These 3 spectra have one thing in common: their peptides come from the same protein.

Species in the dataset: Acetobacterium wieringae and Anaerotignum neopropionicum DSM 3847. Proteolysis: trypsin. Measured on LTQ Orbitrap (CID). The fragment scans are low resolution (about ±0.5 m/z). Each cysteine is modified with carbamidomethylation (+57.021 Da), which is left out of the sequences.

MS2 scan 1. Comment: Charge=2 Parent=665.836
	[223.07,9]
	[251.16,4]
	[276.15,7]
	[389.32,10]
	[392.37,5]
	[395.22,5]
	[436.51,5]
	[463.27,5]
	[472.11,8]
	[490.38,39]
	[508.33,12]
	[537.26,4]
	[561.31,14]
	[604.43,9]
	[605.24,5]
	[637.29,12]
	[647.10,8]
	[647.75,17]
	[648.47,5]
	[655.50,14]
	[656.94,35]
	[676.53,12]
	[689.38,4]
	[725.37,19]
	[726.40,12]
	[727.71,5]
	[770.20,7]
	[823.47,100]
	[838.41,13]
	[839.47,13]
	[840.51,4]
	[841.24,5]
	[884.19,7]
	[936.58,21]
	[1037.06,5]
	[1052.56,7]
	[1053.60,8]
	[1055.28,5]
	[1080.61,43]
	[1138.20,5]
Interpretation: SYGSLFDATLTR 99%
Assignments: {"276.15": "y2", "389.32": "y3", "490.38": "y4", "561.31": "y5", "676.53": "y6", "823.47": "y7", "936.58": "y8", "1080.61": "y10", "251.16": "b2", "395.22": "b4", "508.33": "b5", "655.50": "b6", "637.29": "b6-H2O", "223.07": "a2", "656.94": "precursor-H2O^2+"}

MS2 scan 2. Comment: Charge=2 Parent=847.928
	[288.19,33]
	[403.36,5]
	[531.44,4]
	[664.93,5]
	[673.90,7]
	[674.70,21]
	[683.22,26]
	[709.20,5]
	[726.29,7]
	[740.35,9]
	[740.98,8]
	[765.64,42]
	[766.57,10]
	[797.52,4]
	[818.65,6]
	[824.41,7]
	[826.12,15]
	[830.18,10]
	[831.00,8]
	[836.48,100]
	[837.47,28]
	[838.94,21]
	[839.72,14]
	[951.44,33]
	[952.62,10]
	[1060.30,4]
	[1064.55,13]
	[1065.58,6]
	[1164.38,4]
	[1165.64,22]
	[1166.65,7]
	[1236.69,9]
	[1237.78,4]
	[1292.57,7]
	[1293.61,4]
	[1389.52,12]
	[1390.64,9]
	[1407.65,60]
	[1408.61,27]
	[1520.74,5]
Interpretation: TNDQATLDAPHKDLR 99%
Assignments: {"288.19": "y2", "403.36": "y3", "531.44": "y4", "765.64": "y6", "836.48": "y7", "951.44": "y8", "1064.55": "y9", "1165.64": "y10", "1236.69": "y11", "683.22": "y12^2+", "740.35": "y13^2+", "797.52": "y14^2+", "1292.57": "b12", "1407.65": "b13", "1520.74": "b14", "673.90": "y12-H2O^2+", "726.29": "b7-H2O", "1389.52": "b13-H2O", "838.94": "precursor-H2O^2+", "766.57": "y6 isotope", "837.47": "y7 isotope", "952.62": "y8 isotope", "1065.58": "y9 isotope", "1166.65": "y10 isotope", "1237.78": "y11 isotope", "1293.61": "b12 isotope", "1408.61": "b13 isotope"}

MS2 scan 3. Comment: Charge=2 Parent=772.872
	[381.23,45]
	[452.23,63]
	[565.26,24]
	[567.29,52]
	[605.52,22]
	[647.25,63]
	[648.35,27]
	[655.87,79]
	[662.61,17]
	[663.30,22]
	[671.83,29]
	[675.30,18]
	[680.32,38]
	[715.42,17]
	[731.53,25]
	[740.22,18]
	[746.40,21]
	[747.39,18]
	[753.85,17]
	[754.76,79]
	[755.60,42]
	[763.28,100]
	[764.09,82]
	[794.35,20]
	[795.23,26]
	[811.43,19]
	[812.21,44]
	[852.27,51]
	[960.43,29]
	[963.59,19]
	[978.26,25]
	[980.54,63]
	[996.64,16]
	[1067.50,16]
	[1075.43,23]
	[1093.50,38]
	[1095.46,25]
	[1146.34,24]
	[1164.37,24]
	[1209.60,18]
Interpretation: AYTNDQATLDAPHK 99%
Assignments: {"381.23": "y3", "452.23": "y4", "567.29": "y5", "680.32": "y6", "852.27": "y8", "980.54": "y9", "1095.46": "y10", "1209.60": "y11", "605.52": "y11^2+", "655.87": "y12^2+", "565.26": "b5", "978.26": "b9", "1093.50": "b10", "1164.37": "b11", "663.30": "y6-NH3", "675.30": "b6-H2O", "746.40": "b7-H2O", "960.43": "b9-H2O", "1075.43": "b10-H2O", "1146.34": "b11-H2O"}

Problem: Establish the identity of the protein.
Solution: Glyceraldehyde-3-phosphate dehydrogenase (gap, A0A5D0WNV3, Acetobacterium wieringae).

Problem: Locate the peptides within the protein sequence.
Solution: AYTNDQATLDAPHK (180-193), TNDQATLDAPHKDLR (182-196), SYGSLFDATLTR (285-296).

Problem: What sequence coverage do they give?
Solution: 29 of the 334 residues, or 9%.